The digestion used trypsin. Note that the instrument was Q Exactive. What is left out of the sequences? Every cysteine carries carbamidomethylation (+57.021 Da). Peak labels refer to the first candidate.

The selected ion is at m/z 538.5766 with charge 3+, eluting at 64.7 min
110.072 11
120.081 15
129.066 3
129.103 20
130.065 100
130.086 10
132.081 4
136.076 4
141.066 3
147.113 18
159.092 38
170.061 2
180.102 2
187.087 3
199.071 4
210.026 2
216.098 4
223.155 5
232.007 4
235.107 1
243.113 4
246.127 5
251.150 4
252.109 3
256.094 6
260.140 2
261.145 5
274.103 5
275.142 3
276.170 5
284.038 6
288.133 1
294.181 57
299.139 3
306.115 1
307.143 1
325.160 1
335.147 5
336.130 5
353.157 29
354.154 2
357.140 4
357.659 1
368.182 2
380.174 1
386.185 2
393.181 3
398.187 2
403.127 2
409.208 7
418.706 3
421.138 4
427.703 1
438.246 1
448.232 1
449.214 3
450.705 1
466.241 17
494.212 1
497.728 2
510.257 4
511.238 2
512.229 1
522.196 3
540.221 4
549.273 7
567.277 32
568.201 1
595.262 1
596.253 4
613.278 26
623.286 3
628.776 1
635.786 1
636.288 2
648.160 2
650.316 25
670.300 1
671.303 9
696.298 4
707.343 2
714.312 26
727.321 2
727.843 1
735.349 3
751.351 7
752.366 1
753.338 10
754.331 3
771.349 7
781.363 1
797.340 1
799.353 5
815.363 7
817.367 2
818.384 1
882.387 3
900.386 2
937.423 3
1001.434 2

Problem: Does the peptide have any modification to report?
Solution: Yes, the following: oxidation on M5 and oxidation on M8.

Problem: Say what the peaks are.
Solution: y1 at 147.11, y2 at 294.18, y3 at 409.21, y4 at 510.26, y5 at 567.28, y6 at 714.31, y6^2+ at 357.66, y7 at 815.36, y8 at 1001.43, b2 at 216.10, b3 at 353.16, b4 at 466.24, b5 at 613.28, b5^2+ at 307.14, b6 at 799.35, b7^2+ at 450.71, y1-H2O at 129.10, y1-NH3 at 130.09, y2-H2O at 276.17, y5-H2O at 549.27, y5-H2O^2+ at 275.14, y6-CH4SO at 650.32, y6-H2O at 696.30, y7-H2O at 797.34, b2-NH3 at 199.07, b3-H2O at 335.15, b3-NH3 at 336.13, b4-H2O at 448.23, b4-NH3 at 449.21, b5-H2O at 595.26, b5-NH3 at 596.25, b7-H2O at 882.39, a3 at 325.16, a4 at 438.25, int HI-CO at 223.16, int HI at 251.15, int NH at 252.11, int GTD-H2O at 256.09, int WT-CO at 260.14, int GTD at 274.10, int WT at 288.13, int HIM[+15.9949] at 398.19, int M[+15.9949]GTD at 421.14, int NHIM[+15.9949] at 512.23, immonium H at 110.07, immonium F at 120.08, immonium W at 159.09

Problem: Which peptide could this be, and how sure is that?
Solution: TNHIM[+15.9949]WTM[+15.9949]GTDFK
Match probability: 0.99
Runners-up: none

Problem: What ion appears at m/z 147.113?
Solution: That peak, m/z 147.113, is y1: the last residue (K), charge 1+.

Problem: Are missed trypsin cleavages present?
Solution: No missed cleavages.

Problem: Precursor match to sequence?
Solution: m/z (calc) = 538.5744; error = +4.1 ppm.

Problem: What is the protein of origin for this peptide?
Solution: Alpha-mannosidase (RchiOBHm_Chr7g0188771, A0A2P6P4J9, Rosa chinensis), residues 283 to 295 (shared; other genes: 1).